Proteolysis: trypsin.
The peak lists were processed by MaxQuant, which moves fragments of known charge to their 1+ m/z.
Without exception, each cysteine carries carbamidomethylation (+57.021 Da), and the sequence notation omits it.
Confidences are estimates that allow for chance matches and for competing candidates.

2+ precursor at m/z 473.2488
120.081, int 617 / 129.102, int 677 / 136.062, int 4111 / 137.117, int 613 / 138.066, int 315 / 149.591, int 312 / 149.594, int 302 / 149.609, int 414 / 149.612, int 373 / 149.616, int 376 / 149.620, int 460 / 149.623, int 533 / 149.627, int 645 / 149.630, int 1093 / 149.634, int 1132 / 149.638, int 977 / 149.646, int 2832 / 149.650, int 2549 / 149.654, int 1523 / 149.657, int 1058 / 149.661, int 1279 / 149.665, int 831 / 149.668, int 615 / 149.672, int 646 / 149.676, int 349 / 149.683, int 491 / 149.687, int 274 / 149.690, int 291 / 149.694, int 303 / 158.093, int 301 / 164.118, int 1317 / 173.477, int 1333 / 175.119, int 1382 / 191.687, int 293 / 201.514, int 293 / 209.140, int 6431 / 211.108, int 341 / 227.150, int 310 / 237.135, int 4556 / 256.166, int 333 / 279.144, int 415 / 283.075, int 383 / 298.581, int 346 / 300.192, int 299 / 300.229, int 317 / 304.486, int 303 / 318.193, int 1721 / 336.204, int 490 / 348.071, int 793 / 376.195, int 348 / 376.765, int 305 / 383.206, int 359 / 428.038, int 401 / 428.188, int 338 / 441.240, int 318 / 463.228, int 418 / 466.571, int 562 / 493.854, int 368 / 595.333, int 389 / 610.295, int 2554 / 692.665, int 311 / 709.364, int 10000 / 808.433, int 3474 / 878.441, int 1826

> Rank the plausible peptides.
HVVFSGSGR - 0.99

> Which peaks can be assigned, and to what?
120.081 = Imm-F, 158.093 = y1-NH3, 175.119 = y1, 209.140 = a2, 237.135 = b2, 318.193 = b3-H2O, 336.204 = b3, 376.195 = y4, 463.228 = y5, 610.295 = y6, 709.364 = y7, 808.433 = y8

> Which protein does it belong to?
Ribonuclease P protein subunit p25-like protein (RPP25L, Q8N5L8), residues 54 to 62.